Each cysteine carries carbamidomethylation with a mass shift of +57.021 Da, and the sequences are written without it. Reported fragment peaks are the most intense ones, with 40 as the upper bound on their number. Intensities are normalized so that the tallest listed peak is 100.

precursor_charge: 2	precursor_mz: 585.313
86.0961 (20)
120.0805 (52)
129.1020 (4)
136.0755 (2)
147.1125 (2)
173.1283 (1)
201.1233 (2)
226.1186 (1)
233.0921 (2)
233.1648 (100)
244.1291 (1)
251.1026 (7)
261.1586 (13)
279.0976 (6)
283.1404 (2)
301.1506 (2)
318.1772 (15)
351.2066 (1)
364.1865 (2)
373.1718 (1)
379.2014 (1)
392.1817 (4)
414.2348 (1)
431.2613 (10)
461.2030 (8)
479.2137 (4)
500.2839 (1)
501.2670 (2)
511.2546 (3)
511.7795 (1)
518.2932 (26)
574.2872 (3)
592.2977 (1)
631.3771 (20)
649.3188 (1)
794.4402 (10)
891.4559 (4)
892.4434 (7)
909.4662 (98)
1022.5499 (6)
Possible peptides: {"FIN(deam)YISLGNK": 0.99}
PTMs: deamidation on N3
Formula: C55H84N12O16
Bond coverage: 9 of 9
Ions assigned: 86.0961: L/I immonium, 120.0805: F immonium, 129.1020: y1-H2O, 136.0755: Y immonium, 147.1125: y1, 173.1283: int(IS-CO), 201.1233: int(IS), 233.1648: a2, 244.1291: y2-NH3, 251.1026: int(N(deam)Y-CO), 261.1586: b2, 279.0976: int(N(deam)Y), 301.1506: y3-NH3, 318.1772: y3, 364.1865: int(YIS), 392.1817: int(IN(deam)Y), 414.2348: y4-NH3, 431.2613: y4, 479.2137: int(N(deam)YIS), 500.2839: y5-H2O, 501.2670: y5-NH3, 511.7795: y9++, 518.2932: y5, 631.3771: y6, 794.4402: y7, 891.4559: b8-H2O, 892.4434: b8-NH3, 909.4662: b8, 1022.5499: y9

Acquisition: Organism(s): Prevotella intermedia ATCC 25611 = DSM 20706. Sample conditions: strain: ATCC 25611. The peptides result from digestion with trypsin. The instrument in this experiment was Orbitrap Fusion Lumos.